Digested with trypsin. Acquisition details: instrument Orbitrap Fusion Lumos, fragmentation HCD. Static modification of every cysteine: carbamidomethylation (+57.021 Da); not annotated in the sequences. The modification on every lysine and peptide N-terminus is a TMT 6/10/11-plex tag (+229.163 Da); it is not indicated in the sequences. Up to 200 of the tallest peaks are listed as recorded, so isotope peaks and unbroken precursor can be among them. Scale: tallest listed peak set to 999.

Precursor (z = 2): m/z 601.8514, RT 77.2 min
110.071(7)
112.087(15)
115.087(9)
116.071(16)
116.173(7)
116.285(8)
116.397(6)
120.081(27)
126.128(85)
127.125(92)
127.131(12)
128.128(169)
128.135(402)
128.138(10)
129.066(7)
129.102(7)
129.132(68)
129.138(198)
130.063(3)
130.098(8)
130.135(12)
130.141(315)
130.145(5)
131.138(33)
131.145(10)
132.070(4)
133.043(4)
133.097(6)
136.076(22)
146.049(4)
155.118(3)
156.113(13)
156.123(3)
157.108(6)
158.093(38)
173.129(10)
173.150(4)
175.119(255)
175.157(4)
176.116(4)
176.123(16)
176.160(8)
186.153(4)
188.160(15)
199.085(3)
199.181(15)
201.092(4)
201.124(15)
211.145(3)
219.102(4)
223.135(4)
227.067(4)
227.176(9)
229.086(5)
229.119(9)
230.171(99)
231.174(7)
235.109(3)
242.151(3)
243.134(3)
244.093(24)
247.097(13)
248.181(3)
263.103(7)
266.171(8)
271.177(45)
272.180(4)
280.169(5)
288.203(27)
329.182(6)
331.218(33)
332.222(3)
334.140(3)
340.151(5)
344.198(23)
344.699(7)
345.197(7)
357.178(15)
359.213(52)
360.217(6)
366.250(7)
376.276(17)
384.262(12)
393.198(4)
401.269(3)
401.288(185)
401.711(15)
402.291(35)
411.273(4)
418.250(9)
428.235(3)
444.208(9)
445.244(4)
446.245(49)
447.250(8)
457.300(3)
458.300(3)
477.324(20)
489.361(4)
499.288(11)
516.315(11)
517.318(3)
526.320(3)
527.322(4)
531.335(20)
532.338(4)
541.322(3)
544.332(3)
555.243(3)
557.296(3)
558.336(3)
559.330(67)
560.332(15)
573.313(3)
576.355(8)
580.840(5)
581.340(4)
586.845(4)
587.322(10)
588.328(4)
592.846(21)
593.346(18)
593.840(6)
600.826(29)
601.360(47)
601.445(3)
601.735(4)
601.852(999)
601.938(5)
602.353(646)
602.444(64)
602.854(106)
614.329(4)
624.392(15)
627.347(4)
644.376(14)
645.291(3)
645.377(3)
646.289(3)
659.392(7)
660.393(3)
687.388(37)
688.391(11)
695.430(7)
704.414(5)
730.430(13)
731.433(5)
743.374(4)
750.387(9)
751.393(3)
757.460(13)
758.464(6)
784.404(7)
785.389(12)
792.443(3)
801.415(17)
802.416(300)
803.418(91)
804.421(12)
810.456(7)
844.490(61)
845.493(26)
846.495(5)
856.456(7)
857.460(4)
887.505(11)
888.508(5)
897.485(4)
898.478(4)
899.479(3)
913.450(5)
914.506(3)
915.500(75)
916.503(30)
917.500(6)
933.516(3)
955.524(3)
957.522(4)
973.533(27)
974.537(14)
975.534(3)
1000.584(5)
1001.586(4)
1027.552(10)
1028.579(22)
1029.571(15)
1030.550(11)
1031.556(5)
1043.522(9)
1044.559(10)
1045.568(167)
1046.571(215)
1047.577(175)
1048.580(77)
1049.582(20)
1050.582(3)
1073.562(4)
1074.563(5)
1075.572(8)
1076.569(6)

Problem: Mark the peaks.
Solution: immonium R-NH3 at 112.087, reporter at 126.128, reporter at 127.125, reporter at 127.131, reporter at 128.128, reporter at 128.135, reporter at 128.138, reporter at 129.132, reporter at 129.138, reporter at 130.135, reporter at 130.141, reporter at 130.145, reporter at 131.138, reporter at 131.145, y1-H2O at 157.108, y1-NH3 at 158.093, int SL-CO at 173.129, y1 at 175.119, y1 isotope at 176.123, int LL-CO at 199.181, int SL at 201.124, int LL at 227.176, int DL at 229.119, tag ion at 230.171, tag ion isotope at 231.174, int LQ at 242.151, int QD at 244.093, y2-NH3 at 271.177, y2-NH3 isotope at 272.180, y2 at 288.203, int SLQ at 329.182, a1 at 331.218, a1 isotope at 332.222, int LQD at 357.178, b1 at 359.213, b1 isotope at 360.217, y3-NH3 at 384.262, y3 at 401.288, y3 isotope at 402.291, a2 at 418.250, b2-H2O at 428.235, int SLQD at 444.208, b2 at 446.245, b2 isotope at 447.250, y4-NH3 at 499.288, y4 at 516.315, y4 isotope at 517.318, a3 at 531.335, a3 isotope at 532.338, b3-H2O at 541.322, b3 at 559.330, b3 isotope at 560.332, p-H2O²⁺ at 592.846, p-H2O²⁺ isotope at 593.346, p-H2O²⁺ 2nd isotope at 593.840, p²⁺ at 601.852, p²⁺ isotope at 602.353, p²⁺ 2nd isotope at 602.854, y5-NH3 at 627.347, y5 at 644.376, y5 isotope at 645.377, a4 at 659.392, a4 isotope at 660.393, b4 at 687.388, b4 isotope at 688.391, y6 at 757.460, y6 isotope at 758.464, b5-H2O at 784.404, b5-NH3 at 785.389, b5 at 802.416, b5 isotope at 803.418, b5 2nd isotope at 804.421, y7 at 844.490, y7 isotope at 845.493, y7 2nd isotope at 846.495, a6 at 887.505, a6 isotope at 888.508, b6-H2O at 897.485, b6-NH3 at 898.478, b6-NH3 isotope at 899.479, b6 at 915.500, b6 isotope at 916.503, b6 2nd isotope at 917.500, a7 at 1000.584, a7 isotope at 1001.586, b7 at 1028.579, b7 isotope at 1029.571

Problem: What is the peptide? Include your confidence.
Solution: ESLQDLLR
Estimated probability: 99%

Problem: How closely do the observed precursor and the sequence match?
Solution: The deviation from the calculated m/z of 601.8507 is +1.1 ppm.

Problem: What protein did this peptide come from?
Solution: Diaminopimelate decarboxylase (lysA, Q31RM5), residues 447 to 454.